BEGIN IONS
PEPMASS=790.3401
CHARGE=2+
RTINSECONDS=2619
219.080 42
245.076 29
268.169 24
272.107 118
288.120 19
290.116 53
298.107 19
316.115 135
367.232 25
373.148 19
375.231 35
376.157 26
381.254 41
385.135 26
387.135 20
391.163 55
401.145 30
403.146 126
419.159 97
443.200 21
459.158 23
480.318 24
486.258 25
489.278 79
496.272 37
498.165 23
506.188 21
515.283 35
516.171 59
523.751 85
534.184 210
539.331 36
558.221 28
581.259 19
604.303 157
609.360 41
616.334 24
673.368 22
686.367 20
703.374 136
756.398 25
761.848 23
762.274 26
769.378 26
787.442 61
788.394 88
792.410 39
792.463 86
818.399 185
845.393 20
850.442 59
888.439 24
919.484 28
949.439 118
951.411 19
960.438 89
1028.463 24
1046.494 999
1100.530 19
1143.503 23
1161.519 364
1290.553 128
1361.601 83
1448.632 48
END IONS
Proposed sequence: MSAEDPMDVDNSLR (near certain)
Modifications: none; Chemical formula: C62H102N18O26S2; Precursor error: +0.2 ppm; Share of listed intensity explained: 75%; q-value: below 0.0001; Residues the ladder does not order: S12-R14
Explained peaks:
m/z 1046.494: y_9
m/z 1161.519: y_10
m/z 534.184: b_5
m/z 818.399: y_7
m/z 604.303: y_5
m/z 703.374: y_6
m/z 316.115: internal AED
m/z 1290.553: y_11
m/z 403.146: internal SAED
m/z 272.107: b_3-H2O
m/z 949.439: y_8
m/z 419.159: b_4
m/z 523.751: y_9++
m/z 1361.601: y_12
m/z 489.278: y_4
m/z 516.171: b_5-H2O
m/z 391.163: a_4
m/z 290.116: b_3
m/z 1448.632: y_13
m/z 219.080: b_2
m/z 375.231: y_3
m/z 401.145: b_4-H2O
m/z 245.076: internal ED
m/z 558.221: internal PMDVD
m/z 762.274: b_7
m/z 1143.503: y_10-H2O
m/z 506.188: a_5
m/z 581.259: y_10++
m/z 288.120: internal SAE

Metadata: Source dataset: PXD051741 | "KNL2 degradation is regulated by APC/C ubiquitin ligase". Sample: Arabidopsis thaliana. Peptides were generated by digestion with trypsin. The data come from maXis.